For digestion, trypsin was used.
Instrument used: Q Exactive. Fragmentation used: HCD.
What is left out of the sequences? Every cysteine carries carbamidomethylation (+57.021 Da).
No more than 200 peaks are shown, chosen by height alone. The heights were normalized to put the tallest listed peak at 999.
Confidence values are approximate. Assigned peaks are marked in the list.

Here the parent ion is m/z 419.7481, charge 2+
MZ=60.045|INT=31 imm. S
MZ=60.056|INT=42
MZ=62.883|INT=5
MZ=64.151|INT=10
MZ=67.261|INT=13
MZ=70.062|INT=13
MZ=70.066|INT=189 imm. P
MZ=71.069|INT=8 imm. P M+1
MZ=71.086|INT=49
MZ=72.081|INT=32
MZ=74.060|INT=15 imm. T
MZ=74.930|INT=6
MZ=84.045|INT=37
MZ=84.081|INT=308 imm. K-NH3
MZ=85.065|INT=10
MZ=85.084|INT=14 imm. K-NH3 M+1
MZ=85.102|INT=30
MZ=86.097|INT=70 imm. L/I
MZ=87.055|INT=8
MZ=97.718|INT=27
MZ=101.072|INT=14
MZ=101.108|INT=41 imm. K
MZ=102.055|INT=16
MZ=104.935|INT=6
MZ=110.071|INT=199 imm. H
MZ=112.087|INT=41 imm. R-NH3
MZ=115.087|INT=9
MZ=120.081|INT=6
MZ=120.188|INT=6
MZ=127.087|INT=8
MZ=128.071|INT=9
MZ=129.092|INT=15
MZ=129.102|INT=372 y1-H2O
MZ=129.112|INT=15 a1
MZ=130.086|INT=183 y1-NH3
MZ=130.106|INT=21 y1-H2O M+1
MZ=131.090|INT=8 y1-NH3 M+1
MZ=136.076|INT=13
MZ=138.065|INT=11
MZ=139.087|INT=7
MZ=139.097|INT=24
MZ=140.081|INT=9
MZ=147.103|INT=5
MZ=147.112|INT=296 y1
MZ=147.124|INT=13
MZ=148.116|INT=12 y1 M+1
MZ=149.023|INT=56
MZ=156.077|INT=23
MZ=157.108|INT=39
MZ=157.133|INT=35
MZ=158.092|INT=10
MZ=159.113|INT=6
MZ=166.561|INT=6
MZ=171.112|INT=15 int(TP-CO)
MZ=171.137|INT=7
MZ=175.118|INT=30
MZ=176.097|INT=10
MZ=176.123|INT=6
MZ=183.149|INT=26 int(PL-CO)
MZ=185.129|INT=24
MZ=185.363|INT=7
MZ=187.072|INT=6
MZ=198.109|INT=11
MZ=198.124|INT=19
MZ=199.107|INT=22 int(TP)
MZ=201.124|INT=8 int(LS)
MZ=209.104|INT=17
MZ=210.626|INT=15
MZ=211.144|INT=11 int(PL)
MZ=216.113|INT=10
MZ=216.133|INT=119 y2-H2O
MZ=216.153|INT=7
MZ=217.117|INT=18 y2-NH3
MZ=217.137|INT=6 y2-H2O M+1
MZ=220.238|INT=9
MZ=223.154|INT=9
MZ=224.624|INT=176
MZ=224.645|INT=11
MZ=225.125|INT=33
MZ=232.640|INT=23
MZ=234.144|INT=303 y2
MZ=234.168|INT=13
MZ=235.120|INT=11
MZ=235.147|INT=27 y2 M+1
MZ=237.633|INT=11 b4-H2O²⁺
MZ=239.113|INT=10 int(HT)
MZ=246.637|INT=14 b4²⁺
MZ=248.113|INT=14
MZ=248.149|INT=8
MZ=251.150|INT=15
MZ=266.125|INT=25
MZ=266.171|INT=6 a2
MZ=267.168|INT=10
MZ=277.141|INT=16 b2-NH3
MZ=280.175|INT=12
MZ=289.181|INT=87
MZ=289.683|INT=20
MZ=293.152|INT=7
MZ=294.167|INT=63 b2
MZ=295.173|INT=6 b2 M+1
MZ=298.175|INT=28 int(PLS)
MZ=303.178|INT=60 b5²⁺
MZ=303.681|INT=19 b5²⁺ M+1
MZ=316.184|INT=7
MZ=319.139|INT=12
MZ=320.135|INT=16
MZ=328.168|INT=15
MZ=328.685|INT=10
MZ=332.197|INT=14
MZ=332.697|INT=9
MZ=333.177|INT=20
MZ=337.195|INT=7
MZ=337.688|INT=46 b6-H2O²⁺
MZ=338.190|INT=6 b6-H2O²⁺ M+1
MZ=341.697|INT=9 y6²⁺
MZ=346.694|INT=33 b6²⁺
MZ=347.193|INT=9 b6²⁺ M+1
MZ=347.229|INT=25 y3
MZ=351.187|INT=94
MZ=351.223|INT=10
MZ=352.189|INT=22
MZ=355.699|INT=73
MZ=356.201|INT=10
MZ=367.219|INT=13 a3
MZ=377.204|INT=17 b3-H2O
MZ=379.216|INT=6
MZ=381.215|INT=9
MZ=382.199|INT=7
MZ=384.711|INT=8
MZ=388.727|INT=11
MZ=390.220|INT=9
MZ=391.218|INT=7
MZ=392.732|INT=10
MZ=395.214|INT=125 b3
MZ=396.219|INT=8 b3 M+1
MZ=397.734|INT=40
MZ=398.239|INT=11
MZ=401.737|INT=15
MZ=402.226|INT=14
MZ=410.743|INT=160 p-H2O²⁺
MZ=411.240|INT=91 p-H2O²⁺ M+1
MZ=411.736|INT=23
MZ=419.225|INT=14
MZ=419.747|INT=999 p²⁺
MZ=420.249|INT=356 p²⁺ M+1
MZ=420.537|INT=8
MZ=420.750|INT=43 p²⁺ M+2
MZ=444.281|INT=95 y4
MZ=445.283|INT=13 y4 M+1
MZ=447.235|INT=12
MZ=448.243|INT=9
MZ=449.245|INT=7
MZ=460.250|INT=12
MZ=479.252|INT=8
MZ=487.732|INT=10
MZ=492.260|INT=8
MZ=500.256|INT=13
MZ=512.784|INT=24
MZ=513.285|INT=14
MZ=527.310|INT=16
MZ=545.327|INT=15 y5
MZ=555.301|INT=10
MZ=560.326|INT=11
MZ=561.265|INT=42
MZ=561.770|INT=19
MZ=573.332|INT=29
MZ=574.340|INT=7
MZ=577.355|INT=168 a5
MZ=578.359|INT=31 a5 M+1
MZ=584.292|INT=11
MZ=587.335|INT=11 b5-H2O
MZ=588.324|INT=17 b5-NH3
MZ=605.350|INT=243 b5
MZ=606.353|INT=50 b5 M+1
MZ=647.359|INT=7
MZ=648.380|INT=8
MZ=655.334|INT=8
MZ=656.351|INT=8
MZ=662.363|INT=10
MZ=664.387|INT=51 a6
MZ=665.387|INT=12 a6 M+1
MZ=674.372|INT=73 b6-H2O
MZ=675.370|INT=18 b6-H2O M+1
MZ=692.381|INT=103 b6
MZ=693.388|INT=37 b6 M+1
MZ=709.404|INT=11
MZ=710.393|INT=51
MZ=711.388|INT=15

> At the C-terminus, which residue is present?
Residue: lysine (K).

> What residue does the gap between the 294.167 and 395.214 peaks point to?
Spacing 101.047 -> threonine (T), residue mass 101.048.

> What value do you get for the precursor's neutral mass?
837.482 Da, i.e. (m/z − 1.00728) × 2.

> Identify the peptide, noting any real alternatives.
RHTPLSK
Confidence: 0.98

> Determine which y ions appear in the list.
y1, y2, y3, y4, y5 and y6.

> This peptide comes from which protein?
Small ubiquitin-related modifier 3 (SUMO3, P55854), residues 35 to 41; the same sequence is also encoded elsewhere (other genes: 1).